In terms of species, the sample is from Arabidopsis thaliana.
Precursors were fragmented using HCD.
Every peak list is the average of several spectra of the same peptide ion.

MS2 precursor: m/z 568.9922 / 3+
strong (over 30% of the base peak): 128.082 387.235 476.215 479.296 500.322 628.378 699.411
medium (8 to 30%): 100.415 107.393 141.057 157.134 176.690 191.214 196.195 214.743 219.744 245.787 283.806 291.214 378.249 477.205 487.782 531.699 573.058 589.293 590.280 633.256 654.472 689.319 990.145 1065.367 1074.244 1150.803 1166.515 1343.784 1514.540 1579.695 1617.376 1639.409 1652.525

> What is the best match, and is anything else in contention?
(itraq4)-LEIQAIADDITSK(itraq4), secure, 99%

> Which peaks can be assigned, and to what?
- 291.214: y1
- 378.249: y2
- 387.235: b2
- 479.296: y3
- 500.322: b3
- 628.378: b4
- 699.411: b5

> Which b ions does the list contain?
b2, b3, b4 and b5.

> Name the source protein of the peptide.
Cytochrome b6 (petB, P56773), residues 12 to 24.